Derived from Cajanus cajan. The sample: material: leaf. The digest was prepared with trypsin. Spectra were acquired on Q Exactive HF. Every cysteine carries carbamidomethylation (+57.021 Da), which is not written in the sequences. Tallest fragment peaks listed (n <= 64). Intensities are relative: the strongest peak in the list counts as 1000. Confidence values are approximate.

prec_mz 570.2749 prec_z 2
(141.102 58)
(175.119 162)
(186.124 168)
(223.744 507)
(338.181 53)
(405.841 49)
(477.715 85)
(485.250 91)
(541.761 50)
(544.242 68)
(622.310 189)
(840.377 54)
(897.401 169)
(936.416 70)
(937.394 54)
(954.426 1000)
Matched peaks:
mz,ion
175.119,y1+ +R
338.181,y2+ +Y
485.250,y3+ +F
622.310,y4+ +H
840.377,y6+ +SM
897.401,y7+ +G
954.426,y8+ +G
477.715,y8++
541.761,y9++ +K
186.124,b2+ +GK
936.416,y8-H2O+
937.394,y8-NH3+
Candidate peptides: {"GKGGSMHFYR": "99%"}
PTMs: none
Mass error: +0.9 ppm
Cleavages seen: 8 of 9
Protein: Pyruvate dehydrogenase E1 component subunit alpha (KK1_042470, A0A151R1D0)
Residues: 154-163
Protein's organism: Cajanus cajan
Observed mass: 1138.535 Da
Stretches of unproven order: S5-M6